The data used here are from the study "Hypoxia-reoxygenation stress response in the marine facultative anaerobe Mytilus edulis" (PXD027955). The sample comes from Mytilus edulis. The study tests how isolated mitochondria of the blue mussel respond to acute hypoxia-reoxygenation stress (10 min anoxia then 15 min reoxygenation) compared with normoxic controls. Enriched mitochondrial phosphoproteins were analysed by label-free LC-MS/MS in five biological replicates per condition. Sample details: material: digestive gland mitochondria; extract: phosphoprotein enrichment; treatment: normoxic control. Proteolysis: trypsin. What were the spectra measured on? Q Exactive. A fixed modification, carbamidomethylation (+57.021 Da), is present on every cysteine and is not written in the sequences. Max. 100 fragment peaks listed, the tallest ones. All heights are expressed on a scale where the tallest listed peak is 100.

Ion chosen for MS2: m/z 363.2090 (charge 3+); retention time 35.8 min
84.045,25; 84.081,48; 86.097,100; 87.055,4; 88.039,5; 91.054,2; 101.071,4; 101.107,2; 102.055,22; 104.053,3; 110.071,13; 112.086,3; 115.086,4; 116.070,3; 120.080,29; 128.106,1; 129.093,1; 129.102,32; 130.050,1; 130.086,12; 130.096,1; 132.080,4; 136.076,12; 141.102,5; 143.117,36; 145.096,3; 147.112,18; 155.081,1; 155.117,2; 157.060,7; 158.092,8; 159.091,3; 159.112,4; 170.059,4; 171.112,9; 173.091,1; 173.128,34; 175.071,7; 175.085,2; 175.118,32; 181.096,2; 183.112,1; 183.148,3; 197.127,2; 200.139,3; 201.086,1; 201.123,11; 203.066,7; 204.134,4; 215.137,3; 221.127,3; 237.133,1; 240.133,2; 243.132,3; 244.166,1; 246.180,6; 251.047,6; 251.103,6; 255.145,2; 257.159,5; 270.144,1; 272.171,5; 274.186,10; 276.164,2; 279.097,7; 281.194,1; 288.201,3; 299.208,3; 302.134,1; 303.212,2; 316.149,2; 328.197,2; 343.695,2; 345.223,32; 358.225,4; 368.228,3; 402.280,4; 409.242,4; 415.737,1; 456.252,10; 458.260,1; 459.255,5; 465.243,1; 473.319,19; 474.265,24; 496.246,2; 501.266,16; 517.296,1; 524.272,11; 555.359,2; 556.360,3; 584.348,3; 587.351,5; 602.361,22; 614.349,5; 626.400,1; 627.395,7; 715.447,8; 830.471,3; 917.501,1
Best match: KAVSDLEAVR - more likely than not; or AVSDLEAVRK - less likely
The fragments do not clearly separate these candidates.
Precursor neutral mass: 1086.605 Da
Interpreted peaks, taking the likeliest candidate: immonium L/I at 86.10; immonium K-NH3 at 84.08; y1 at 175.12; y3 at 345.22; immonium E-H2O at 84.05; y4 at 474.27; immonium E at 102.06; b5 at 501.27; y4-H2O at 456.25; y2 at 274.19; y1-NH3 at 158.09; b3-H2O++ at 141.10; y5 at 587.35; y2-NH3 at 257.16; immonium D at 88.04; b6 at 614.35; b4-H2O at 368.23; immonium R-NH3 at 112.09; b2 at 200.14; b3 at 299.21; internal SDL at 316.15; a1 at 101.11; y3-NH3 at 328.20; b2-NH3 at 183.11; internal VSD at 302.13; b3-H2O at 281.19